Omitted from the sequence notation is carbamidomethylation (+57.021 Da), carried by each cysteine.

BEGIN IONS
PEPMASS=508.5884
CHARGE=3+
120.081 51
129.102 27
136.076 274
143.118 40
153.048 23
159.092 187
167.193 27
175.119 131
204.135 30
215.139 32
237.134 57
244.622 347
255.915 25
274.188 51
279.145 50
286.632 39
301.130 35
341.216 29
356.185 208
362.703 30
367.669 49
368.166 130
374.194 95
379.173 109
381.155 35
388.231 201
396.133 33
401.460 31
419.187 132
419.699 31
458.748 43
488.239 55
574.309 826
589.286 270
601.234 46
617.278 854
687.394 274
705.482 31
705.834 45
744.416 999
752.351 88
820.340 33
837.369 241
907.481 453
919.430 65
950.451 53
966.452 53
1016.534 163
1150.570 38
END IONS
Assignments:
  136.076 immonium Y
  159.092 immonium W
  175.119 y1
  237.134 b2
  244.622 b4++
  274.188 y2
  279.145 y4-NH3++
  301.130 int. WN
  356.185 b3-H2O
  374.194 b3
  381.155 int. HNE
  388.231 y3
  419.187 b7++
  488.239 b4
  574.309 y4
  589.286 a5
  617.278 b5
  687.394 y5
  744.416 y6
  820.340 b7-NH3
  837.369 b7
  907.481 y7
  950.451 b8
  1150.570 y9
Sequence: HVHNEYGLWNVR
Reliability: secure, 99%
Precursor mass error: +0.3 ppm
Explained intensity: 82%
Cleavages seen: 10 of 11
Precursor neutral mass: 1522.743 Da
Order not shown by the fragments: H1-V2

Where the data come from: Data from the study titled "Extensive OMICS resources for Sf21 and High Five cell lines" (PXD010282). The study covers Spodoptera frugiperda and Trichoplusia ni. Experimental condition: strain: High Five; material: cells; extract: tryptic peptides, high pH reversed-phase prefractionated; method: MaxQuant Andromeda peak list, HCD FTMS. The peptides come from proteins digested with trypsin. Where isotope peaks gave a fragment's charge, it was converted to its singly charged m/z.